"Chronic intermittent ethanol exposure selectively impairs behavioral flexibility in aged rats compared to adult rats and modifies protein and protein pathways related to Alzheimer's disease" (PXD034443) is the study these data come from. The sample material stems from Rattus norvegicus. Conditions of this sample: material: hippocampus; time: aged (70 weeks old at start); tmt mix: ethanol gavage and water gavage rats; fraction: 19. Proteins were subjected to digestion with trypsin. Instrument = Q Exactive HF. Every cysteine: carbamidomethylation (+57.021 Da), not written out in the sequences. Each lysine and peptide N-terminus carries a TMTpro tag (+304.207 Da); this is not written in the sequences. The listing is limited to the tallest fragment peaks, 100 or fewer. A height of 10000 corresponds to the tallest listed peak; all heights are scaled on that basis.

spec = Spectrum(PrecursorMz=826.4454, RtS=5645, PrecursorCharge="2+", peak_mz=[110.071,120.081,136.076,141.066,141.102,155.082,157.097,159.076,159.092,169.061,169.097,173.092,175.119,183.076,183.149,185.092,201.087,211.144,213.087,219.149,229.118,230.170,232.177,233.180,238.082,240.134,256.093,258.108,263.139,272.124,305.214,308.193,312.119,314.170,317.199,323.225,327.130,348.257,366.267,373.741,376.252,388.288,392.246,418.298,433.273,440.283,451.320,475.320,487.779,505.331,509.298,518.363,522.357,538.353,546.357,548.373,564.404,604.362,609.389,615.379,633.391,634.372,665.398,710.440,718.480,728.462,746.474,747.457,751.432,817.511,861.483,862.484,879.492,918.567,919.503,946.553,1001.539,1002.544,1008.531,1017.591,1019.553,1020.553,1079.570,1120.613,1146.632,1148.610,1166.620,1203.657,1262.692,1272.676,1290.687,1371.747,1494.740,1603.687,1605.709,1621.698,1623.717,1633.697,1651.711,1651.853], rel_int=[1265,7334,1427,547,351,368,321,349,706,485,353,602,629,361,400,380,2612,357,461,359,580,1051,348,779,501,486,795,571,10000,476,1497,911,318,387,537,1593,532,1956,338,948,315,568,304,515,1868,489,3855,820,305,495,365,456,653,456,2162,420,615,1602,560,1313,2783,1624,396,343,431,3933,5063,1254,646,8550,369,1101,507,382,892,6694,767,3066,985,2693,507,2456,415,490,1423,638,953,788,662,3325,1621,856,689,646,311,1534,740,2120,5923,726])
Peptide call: QISLAEAEGSVPF 99%
Elemental formula: C68[13C]7H119N15[15N]2O24
Calculated monoisotopic mass: 1650.8789 Da
Precursor mass error: -1.6 ppm
Intensity explained: 52%
Cleavages seen: 11 of 12
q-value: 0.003
Protein match: Cysteine sulfinic acid decarboxylase (Csad, Q64611)
Residues: 227-239
Organism: Rattus norvegicus
Measured neutral mass: 1650.876 Da
Termini: one end was not made by the enzyme
Annotation:
m/z 120.081: F immonium
m/z 173.092: internal AE-CO
m/z 183.076: internal AE-H2O
m/z 201.087: internal AE
m/z 258.108: internal AEG
m/z 263.139: y2
m/z 272.124: internal AEA
m/z 305.214: whole tag
m/z 314.170: internal LAE
m/z 433.273: b1
m/z 518.363: a2
m/z 546.357: b2
m/z 615.379: b3-H2O
m/z 633.391: b3
m/z 718.480: a4
m/z 728.462: b4-H2O
m/z 746.474: b4
m/z 817.511: b5
m/z 946.553: b6
m/z 1017.591: b7
m/z 1146.632: b8
m/z 1203.657: b9
m/z 1262.692: a10
m/z 1272.676: b10-H2O
m/z 1290.687: b10
m/z 1371.747: b11-H2O